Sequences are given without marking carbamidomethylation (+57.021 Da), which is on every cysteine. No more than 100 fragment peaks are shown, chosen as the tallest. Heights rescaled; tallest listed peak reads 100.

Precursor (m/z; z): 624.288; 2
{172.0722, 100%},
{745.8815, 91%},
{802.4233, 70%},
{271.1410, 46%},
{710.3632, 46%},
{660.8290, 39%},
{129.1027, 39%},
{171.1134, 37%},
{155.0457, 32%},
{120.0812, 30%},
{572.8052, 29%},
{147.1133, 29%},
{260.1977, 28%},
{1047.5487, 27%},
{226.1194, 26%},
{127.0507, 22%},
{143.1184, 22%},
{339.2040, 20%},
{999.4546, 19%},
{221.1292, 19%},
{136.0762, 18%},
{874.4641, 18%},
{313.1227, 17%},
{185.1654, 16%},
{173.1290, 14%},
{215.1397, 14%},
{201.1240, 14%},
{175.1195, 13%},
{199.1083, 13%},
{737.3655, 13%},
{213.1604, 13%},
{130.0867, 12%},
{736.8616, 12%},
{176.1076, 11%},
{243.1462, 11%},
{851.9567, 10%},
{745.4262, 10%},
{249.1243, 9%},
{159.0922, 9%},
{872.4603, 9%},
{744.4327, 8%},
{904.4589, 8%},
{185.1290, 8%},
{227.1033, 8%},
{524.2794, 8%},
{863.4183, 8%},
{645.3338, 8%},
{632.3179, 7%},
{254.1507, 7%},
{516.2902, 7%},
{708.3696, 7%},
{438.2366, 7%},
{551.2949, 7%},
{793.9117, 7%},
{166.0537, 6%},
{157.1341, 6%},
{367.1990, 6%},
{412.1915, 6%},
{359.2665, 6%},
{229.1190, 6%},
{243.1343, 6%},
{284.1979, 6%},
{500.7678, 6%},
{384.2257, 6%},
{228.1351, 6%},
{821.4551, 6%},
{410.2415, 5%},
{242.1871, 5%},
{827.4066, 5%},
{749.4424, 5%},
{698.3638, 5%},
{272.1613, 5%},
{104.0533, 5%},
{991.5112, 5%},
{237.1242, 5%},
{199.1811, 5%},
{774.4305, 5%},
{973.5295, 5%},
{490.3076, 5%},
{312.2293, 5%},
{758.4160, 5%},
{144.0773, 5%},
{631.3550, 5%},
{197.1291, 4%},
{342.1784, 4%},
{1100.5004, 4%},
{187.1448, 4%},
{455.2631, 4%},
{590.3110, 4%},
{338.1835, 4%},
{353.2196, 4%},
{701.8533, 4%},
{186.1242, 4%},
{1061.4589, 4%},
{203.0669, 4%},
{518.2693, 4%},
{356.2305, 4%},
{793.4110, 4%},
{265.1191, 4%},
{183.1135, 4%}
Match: FTGDEFNVYR
Probability: 0.90
Modifications: none
Formula: C57H78N14O18
Explained intensity: 10%
Observed mass: 1246.561 Da
Cleavage: one end was not made by the enzyme
Assigned peaks: {"imm(F)": 120.0812, "imm(Y)": 136.0762, "y1": 175.1195, "a2": 221.1292, "b2": 249.1243, "y2": 338.1835, "y4": 551.2949, "y5": 698.3638, "y6": 827.4066, "y8": 999.4546, "y9": 1100.5004}

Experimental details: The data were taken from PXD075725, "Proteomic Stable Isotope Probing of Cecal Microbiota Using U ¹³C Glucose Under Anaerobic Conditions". Sample details: organism: mouse cecal microbiota; treatment: 100% U-13C glucose labelling; medium: deoxygenated M9 medium with 0.3 g/L sodium thioglycolate; setting: anaerobic incubation. Proteolytic enzyme: trypsin. Acquisition: HCD on Orbitrap Fusion Lumos.